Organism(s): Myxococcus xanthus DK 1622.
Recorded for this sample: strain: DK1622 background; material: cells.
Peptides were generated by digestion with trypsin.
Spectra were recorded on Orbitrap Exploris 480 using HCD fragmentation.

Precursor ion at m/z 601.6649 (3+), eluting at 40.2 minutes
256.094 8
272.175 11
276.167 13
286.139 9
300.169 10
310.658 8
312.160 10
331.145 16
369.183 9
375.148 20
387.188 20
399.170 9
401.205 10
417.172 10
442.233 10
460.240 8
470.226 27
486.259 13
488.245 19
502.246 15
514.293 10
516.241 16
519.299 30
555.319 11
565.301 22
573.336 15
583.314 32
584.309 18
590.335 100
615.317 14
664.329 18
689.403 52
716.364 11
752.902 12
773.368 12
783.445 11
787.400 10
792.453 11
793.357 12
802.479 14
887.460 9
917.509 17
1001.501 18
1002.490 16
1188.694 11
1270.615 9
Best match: VTEWVTGLDLVAMQIK
Reliability: almost certain
Modified residues: none | Calculated mass: 1801.9648 Da | Precursor mass error: +4.5 ppm | Share of listed intensity explained: 44% | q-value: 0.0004 | From protein: Propionyl-CoA carboxylase, alpha subunit (pccA, Q1DDA2) | Specificity: one end was not made by the enzyme | Order not fixed by the main ion series: V1-W4, M13-K16
Fragment ions:
* 590.34 = y5
* 689.40 = y6
* 519.30 = y4
* 387.19 = int TGLD
* 1001.50 = b9
* 917.51 = y8
* 331.15 = int AMQ
* 516.24 = b4
* 802.48 = y7
* 615.32 = b5
* 773.37 = b7
* 716.36 = b6
* 312.16 = b3-H2O
* 286.14 = int GLD